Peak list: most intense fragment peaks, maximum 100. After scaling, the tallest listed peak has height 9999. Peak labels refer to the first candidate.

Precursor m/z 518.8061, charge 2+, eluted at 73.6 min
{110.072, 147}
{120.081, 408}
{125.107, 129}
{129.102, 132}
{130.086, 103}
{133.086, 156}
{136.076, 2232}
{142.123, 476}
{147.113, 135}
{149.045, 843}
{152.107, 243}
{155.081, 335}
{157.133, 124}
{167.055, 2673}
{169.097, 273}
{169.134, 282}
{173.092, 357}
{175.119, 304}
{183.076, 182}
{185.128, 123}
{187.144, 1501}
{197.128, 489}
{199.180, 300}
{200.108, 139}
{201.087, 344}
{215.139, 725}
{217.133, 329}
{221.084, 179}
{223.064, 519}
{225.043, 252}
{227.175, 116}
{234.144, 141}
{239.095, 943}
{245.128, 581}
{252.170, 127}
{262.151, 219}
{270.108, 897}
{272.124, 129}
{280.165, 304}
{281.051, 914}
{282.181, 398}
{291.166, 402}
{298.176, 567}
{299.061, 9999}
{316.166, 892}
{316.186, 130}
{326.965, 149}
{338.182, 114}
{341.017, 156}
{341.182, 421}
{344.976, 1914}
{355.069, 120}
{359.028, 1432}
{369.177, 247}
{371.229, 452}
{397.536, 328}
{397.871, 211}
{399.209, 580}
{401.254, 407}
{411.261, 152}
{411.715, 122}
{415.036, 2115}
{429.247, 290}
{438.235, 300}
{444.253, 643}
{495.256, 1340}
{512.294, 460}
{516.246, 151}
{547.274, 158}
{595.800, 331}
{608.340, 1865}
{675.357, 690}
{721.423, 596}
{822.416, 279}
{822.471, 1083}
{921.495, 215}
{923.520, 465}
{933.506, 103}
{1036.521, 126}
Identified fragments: 147.113 -> y1 +K, 234.144 -> y2 +S, 291.166 -> y3 +G, 438.235 -> y4 +F, 495.256 -> y5 +G, 608.340 -> y6 +I, 721.423 -> y7 +I, 822.471 -> y8 +T, 923.520 -> y9 +T, 215.139 -> b2 +LT, 316.186 -> b3 +T, 129.102 -> y1-H2O, 130.086 -> y1-NH3, 197.128 -> b2-H2O, 298.176 -> b3-H2O, 411.261 -> b4-H2O, 187.144 -> a2, 120.081 -> imm. F
Suggested sequence: LTTIIGFGSK - secure
Chemical formula: C48H81N11O14
Calculated monoisotopic mass: 1035.5964 Da
Precursor mass error: +1.2 ppm
Explained intensity: 21%
Bonds covered: 9 of 9
From protein: Transketolase (A0A0F7SRS6)
Location: 246-255
Organism: Phaffia rhodozyma

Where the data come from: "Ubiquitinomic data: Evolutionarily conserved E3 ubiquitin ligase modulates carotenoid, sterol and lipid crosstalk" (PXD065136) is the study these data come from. The sample derives from Phaffia rhodozyma. The sample: strain: CBS 6938; genotype: wild type; material: cells; time: 12 h culture; extract: K-ε-GG ubiquitin remnant peptide enrichment. The protease used was trypsin. MS instrument: Q Exactive HF-X | fragmentation: HCD.